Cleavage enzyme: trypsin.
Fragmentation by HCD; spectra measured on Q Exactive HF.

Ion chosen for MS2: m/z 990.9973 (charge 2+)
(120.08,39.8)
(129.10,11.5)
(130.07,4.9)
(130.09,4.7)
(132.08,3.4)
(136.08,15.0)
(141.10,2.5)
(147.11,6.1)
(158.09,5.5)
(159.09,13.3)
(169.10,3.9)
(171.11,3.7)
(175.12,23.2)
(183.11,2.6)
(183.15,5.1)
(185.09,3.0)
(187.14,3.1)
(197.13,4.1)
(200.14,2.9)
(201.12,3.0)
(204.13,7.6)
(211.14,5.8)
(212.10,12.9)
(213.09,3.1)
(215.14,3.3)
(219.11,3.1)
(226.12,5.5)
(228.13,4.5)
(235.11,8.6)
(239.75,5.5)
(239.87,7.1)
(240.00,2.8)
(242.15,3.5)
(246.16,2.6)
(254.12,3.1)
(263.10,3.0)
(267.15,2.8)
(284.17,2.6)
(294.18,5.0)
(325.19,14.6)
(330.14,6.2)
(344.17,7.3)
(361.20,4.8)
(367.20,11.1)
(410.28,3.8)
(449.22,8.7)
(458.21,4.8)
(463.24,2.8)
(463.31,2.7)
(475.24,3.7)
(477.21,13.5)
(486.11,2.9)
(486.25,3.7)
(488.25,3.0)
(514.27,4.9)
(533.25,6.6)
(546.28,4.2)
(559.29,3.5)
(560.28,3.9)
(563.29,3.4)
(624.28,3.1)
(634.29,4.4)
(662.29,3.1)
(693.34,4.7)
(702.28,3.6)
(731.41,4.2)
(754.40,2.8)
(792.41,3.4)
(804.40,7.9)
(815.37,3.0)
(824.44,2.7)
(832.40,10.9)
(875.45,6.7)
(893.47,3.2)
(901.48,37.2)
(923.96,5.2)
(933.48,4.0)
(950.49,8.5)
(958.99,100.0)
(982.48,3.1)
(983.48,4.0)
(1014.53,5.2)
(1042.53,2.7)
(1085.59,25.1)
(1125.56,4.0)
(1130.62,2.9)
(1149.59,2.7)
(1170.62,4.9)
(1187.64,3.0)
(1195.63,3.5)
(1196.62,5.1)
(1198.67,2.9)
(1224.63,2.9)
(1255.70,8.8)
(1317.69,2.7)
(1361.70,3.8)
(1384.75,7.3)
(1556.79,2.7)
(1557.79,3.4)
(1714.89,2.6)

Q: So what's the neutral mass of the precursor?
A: 1979.980 Da, calculated as (m/z − 1.00728) × 2.

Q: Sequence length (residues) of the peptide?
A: 16 residues long.

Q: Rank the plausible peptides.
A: DFNREGLPLM[+15.9949]VFANWR, firm, 99%

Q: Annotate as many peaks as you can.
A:
| m/z | ion |
|---|---|
| 175.12 | y1 |
| 361.20 | y2 |
| 475.24 | y3 |
| 546.28 | y4 |
| 693.34 | y5 |
| 792.41 | y6 |
| 1149.59 | y9 |
| 933.48 | y15²⁺ |
| 263.10 | b2 |
| 533.25 | b4 |
| 662.29 | b5 |
| 832.40 | b7 |
| 1042.53 | b9 |
| 158.09 | y1-NH3 |
| 344.17 | y2-NH3 |
| 458.21 | y3-NH3 |
| 875.45 | y7-CH4SO |
| 1085.59 | y9-CH4SO |
| 1255.70 | y11-CH4SO |
| 901.48 | y15-CH4SO²⁺ |
| 702.28 | b6-NH3 |
| 815.37 | b7-NH3 |
| 1125.56 | b10-CH4SO |
| 1556.79 | b14-CH4SO |
| 235.11 | a2 |
| 634.29 | a5 |
| 804.40 | a7 |
| 1014.53 | a9 |
| 958.99 | prec-CH4SO²⁺ |
| 982.48 | prec-NH3²⁺ |
| 120.08 | imm F |
| 159.09 | imm W |
| 1557.79 | b14-CH4SO+i |